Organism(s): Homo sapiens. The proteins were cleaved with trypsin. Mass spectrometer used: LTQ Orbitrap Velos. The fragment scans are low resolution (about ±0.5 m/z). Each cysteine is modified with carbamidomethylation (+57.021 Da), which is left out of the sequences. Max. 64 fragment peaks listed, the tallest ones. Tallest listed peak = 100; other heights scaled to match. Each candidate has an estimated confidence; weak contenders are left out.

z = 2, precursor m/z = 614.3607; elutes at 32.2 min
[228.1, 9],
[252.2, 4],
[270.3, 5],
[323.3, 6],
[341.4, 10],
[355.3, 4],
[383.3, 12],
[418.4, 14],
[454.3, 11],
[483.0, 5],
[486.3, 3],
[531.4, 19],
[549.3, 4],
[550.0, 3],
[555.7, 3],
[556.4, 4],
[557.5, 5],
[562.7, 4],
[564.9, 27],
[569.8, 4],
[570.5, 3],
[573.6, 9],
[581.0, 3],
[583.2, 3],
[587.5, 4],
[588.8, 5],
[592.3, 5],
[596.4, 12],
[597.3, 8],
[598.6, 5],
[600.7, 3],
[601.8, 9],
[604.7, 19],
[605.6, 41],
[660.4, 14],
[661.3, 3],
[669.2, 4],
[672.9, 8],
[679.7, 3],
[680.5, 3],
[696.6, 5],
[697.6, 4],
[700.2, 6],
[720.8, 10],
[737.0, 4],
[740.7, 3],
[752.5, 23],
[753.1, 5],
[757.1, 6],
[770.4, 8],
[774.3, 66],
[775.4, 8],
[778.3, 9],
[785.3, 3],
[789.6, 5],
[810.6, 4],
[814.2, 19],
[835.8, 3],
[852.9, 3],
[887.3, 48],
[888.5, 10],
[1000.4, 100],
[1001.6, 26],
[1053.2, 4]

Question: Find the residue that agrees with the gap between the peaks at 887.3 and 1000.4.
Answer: With a residue mass of 113.1, leucine or isoleucine (L/I) matches the gap of 113.1.

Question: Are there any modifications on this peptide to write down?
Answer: Modifications to report: none.

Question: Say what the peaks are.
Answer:
418.4 y3 +NER
531.4 y4 +L
660.4 y5 +E
774.3 y6 +N
887.3 y7 +I
1000.4 y8 +L
564.9 y9^2+ +K
228.1 b2 +VK
341.4 b3 +L
454.3 b4 +I
810.6 b7 +NEL
323.3 b3-H2O
605.6 precursor-H2O^2+
661.3 y5 isotope
775.4 y6 isotope
888.5 y7 isotope
1001.6 y8 isotope

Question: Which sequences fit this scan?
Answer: VKLINELNER
P(correct): 0.99
Could also be: n/a

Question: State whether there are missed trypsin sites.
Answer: Yes, 1: after K2.

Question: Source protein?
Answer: RNA-binding motif protein, X-linked 2 (RBMX2, Q9Y388), residues 7 to 16.

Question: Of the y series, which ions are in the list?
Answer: y3, y4, y5, y6, y7, y8 and y9.

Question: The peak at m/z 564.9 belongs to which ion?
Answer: The peak at m/z 564.9 is y9^2+: the last 9 residues (KLINELNER), charge 2+.